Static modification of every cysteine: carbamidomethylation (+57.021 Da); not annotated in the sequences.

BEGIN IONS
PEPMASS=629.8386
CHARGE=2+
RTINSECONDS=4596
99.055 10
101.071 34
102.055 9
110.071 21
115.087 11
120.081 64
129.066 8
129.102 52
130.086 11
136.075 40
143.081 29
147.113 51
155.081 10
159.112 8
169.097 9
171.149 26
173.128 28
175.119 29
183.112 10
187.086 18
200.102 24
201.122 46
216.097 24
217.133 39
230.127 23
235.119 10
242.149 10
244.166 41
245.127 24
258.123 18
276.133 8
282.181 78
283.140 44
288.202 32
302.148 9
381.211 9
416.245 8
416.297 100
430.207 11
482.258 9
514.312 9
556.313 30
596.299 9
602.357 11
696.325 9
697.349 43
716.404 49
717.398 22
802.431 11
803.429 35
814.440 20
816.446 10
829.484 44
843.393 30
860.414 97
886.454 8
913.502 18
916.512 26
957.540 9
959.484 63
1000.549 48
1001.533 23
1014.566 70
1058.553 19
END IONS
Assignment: LSVVYTNTYAK
Probability correct: 99%
Mods: none; Theoretical neutral mass: 1257.6605 Da; Mass error: +1.7 ppm; Matched intensity: 34%; Bonds covered: 8 of 10; From protein: Disintegrin and metalloproteinase domain-containing protein 22 (Adam22, Q9R1V6); Position in protein: 255-265; Protein's organism: Mus musculus
Fragment ions: 860.414 is y7 | 282.181 is b3-H2O | 959.484 is y8 | 129.102 is y1-H2O | 147.113 is y1 | 201.122 is b2 | 697.349 is y6 | 136.075 is imm Y | 843.393 is y7-NH3 | 173.128 is a2 | 1058.553 is y9 | 130.086 is y1-NH3 | 183.112 is b2-H2O | 596.299 is y5 | 381.211 is y3 | 482.258 is y4

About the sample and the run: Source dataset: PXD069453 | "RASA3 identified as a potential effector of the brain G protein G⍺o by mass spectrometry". Sample from Mus musculus. Sample conditions: material: whole brain lysate immunoprecipitate; treatment: anti-Gαo IP, GTPγS; dose: 100 µM nucleotide; extract: gel plug in-gel tryptic digest. The digest was prepared with trypsin. Run on Q Exactive Plus.